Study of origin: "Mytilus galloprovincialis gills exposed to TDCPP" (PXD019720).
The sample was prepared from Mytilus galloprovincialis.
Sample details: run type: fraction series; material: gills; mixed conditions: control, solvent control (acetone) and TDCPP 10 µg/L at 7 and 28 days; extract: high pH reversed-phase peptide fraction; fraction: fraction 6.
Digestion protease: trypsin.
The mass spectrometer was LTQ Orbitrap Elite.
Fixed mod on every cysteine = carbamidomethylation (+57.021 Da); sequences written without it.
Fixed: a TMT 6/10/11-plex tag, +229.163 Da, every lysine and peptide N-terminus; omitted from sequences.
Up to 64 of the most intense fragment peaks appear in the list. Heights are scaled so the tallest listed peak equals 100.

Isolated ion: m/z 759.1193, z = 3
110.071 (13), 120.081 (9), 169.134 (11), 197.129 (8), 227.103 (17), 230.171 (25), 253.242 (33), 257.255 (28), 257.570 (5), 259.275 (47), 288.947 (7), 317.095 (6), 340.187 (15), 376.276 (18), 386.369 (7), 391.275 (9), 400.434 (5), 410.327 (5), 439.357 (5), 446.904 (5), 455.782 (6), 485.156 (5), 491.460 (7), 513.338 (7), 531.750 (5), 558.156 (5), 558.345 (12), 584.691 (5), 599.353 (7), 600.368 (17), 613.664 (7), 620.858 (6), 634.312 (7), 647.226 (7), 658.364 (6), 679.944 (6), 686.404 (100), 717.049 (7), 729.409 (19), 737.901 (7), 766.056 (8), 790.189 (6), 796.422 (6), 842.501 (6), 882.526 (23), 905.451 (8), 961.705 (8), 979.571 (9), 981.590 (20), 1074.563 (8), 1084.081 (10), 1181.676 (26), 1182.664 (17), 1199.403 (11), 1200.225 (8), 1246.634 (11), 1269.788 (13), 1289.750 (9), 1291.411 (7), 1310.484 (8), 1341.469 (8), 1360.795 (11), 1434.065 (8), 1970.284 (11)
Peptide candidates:
1) TNLQPVVLPEILESHK (99%)
Mods: only the fixed ones; Theoretical neutral mass: 2274.3353 Da; Precursor mass error: +0.3 ppm; Cleavages seen: 10 of 15; Neutral mass: 2274.336 Da
Assignments: 686.404 b4, 1181.676 y8, 230.171 tag ion, 882.526 b6, 981.590 b7, 729.409 y4, 376.276 y1, 600.368 y3, 340.187 internal LPE, 110.071 Imm-H, 558.345 b3, 513.338 y2, 842.501 y5